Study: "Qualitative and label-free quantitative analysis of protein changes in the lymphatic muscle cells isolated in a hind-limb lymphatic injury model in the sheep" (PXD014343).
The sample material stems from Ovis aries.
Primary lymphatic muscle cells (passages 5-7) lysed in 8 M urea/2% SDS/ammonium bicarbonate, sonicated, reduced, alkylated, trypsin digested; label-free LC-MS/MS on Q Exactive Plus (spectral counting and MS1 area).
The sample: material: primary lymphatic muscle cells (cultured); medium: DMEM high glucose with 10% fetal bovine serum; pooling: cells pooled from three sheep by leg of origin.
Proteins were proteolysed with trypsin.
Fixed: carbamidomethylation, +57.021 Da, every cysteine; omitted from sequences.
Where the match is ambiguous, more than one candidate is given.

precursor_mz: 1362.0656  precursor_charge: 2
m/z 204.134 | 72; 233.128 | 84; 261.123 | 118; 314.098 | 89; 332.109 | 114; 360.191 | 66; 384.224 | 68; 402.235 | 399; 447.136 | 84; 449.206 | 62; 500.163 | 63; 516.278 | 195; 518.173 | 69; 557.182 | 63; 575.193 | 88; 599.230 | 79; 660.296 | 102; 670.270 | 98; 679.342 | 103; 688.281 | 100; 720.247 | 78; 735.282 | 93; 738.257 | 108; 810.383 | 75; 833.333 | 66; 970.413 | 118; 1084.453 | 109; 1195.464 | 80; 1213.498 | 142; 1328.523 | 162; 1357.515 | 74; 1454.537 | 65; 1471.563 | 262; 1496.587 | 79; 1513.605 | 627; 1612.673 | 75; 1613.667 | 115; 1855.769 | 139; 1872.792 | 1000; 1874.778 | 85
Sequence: GIDSEDAYPYVGQDENCMYNPTGK
P(correct): 99%
Elemental formula: C115H167N29O44S2; Matched intensity: 79%; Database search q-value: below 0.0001; Observed mass: 2722.117 Da; Order not shown by the fragments: G1-A7, P9-Y10, G12-Q13, P21-T22, G23-K24
Fragment matches:
| m/z | ion |
|---|---|
| 204.13 | y_2 |
| 233.13 | internal YP-CO |
| 261.12 | internal YP |
| 314.10 | internal DSE-H2O |
| 332.11 | internal DSE |
| 360.19 | internal PYV |
| 384.22 | y_4-H2O |
| 402.24 | y_4 |
| 447.14 | internal DSED |
| 516.28 | y_5 |
| 599.23 | b_6-H2O |
| 660.30 | internal PYVGQD |
| 670.27 | b_7-H2O |
| 679.34 | y_6 |
| 688.28 | b_7 |
| 810.38 | y_7 |
| 833.33 | b_8-H2O |
| 970.41 | y_8 |
| 1084.45 | y_9 |
| 1213.50 | y_10 |
| 1328.52 | y_11 |
| 1496.59 | y_13-NH3 |
| 1513.61 | y_13 |
| 1612.67 | y_14 |
| 1613.67 | y_14 M+1 |
| 1855.77 | y_16-NH3 |
| 1872.79 | y_16 |